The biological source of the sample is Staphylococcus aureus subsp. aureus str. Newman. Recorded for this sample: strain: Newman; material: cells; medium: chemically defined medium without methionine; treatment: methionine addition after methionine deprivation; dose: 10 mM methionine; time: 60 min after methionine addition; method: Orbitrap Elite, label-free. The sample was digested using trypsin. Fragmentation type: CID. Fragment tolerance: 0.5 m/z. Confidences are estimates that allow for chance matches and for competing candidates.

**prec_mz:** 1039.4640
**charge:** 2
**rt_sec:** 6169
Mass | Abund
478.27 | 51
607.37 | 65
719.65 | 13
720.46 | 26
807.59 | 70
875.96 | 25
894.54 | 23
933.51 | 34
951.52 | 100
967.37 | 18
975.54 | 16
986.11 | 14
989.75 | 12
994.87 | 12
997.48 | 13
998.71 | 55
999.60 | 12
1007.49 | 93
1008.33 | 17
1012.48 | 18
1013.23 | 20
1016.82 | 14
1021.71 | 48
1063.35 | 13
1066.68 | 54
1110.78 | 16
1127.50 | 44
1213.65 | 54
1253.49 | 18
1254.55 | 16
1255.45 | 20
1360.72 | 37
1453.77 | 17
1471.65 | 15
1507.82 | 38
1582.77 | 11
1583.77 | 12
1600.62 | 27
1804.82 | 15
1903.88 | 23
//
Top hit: VLDNEM[Oxidation]M[Oxidation]FDGSSIEGFVR
Conf.: 99%
Elemental formula: C88H136N22O32S2
Monoisotopic mass: 2076.9132 Da
Cleavages seen: 14 of 17
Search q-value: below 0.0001
Measured neutral mass: 2076.913 Da
Order taken from the database: V1-L2, N4-E5, G15-F16
What each peak is:
478.27: y4+
607.37: y5+
720.46: y6+
807.59: y7+
894.54: y8+
951.52: y9+
1066.68: y10+
1213.65: y11+
1360.72: y12+
1507.82: y13+
875.96: y15++
933.51: y16++
1012.48: b8+
1127.50: b9+
1471.65: b13+
1600.62: b14+
1804.82: b16+
1903.88: b17+
1253.49: b11-H2O+
1453.77: b13-H2O+
1582.77: b14-H2O+
1583.77: b14-NH3+